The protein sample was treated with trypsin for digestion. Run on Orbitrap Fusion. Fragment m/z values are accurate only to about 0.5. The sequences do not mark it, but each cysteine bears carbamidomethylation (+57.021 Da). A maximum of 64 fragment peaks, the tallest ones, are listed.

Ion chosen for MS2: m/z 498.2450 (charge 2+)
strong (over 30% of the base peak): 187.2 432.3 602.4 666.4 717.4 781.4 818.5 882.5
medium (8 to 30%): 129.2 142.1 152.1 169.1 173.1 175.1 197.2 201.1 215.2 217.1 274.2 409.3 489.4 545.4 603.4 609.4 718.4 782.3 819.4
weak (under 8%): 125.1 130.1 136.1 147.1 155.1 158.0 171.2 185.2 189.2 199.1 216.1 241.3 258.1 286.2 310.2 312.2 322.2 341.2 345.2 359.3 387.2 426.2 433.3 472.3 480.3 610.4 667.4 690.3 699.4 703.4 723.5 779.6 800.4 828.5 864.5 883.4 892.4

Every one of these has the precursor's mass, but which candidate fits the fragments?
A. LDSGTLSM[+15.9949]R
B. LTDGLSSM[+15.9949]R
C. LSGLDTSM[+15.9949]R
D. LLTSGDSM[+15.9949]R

Option: B; peptide: LTDGLSSM[+15.9949]R. Matching the b and y ions to the spectrum gives 5 for A, 9 for B, 6 for C and 5 for D.

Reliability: near certain
Marked peaks:
y_1-NH3	158.0
y_1	175.1
a_2	187.2
b_2-H2O	197.2
b_2	215.2
b_3-H2O	312.2
y_2	322.2
a_4	359.3
b_4	387.2
y_3	409.3
a_5	472.3
parent-H2O^2	489.4
y_5	609.4
y_6	666.4
y_6 iso1	667.4
y_7	781.4
y_7 iso1	782.3
y_8-H2O	864.5
y_8	882.5
y_8 iso1	883.4